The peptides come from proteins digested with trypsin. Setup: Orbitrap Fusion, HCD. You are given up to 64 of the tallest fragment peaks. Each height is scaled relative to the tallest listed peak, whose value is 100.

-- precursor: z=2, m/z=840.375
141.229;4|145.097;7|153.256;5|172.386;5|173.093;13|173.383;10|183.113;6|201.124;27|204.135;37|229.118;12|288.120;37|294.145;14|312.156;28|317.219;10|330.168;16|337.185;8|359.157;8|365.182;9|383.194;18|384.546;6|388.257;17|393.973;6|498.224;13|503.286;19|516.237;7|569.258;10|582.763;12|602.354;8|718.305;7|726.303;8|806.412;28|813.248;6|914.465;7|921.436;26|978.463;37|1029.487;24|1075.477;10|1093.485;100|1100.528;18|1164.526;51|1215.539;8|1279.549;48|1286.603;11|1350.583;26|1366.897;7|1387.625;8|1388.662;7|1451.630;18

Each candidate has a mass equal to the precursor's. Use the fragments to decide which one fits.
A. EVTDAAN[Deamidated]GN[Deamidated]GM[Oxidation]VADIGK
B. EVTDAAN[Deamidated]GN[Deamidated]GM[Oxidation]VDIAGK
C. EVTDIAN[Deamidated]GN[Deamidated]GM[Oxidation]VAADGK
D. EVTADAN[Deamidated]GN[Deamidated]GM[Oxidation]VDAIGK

Answer: D

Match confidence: 99%
Assigned peaks: 1093.485 y11, 1164.526 y12, 1279.549 y13, 204.135 y2, 288.120 int. TAD, 978.463 y10, 312.156 b3-H2O, 806.412 y8, 201.124 a2, 921.436 y9, 1350.583 y14, 1029.487 y11-CH4SO, 503.286 y5, 1451.630 y15, 383.194 b4-H2O, 1100.528 y12-CH4SO, 388.257 y4, 330.168 b3, 498.224 b5-H2O, 173.093 int. TA, 582.763 y12++, 229.118 b2, 317.219 y3, 1075.477 y11-H2O, 569.258 b6-H2O, 359.157 int. TADA, 602.354 y6, 914.465 y10-CH4SO, 516.237 b5, 145.097 int. TA-CO